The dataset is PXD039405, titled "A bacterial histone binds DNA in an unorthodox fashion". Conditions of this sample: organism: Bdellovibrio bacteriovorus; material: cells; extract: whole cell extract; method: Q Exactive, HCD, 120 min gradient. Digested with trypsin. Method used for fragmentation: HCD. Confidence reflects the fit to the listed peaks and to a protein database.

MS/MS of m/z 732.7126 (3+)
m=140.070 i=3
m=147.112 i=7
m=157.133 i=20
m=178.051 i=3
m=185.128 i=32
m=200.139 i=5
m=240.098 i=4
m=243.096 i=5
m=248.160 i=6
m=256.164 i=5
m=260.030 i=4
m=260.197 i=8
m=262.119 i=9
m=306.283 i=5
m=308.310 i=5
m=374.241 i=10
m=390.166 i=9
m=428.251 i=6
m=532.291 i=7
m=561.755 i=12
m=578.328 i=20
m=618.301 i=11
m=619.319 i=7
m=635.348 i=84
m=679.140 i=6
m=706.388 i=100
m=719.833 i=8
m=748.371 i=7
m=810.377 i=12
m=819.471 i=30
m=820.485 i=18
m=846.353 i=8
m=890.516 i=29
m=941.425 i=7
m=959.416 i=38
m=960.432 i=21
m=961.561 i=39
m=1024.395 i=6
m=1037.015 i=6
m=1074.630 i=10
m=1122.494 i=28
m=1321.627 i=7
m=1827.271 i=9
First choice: LAVDNPMSMYIAALAGGFNLK (confident)
Modified residues: none
Elemental formula: C99H158N24O28S2
Precursor mass error: +1.9 ppm
Share of listed intensity explained: 61%
Cleavages seen: 10 of 20
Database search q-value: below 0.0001
Taxon: Bdellovibrio bacteriovorus
Ions assigned:
  147.112 y1
  157.133 a2
  185.128 b2
  256.164 int(IAA)
  260.197 y2
  262.119 int(FN)
  374.241 y3
  578.328 y5
  635.348 y6
  706.388 y7
  810.377 b8-H2O
  819.471 y8
  890.516 y9
  941.425 b9-H2O
  1074.630 y11
  1122.494 b10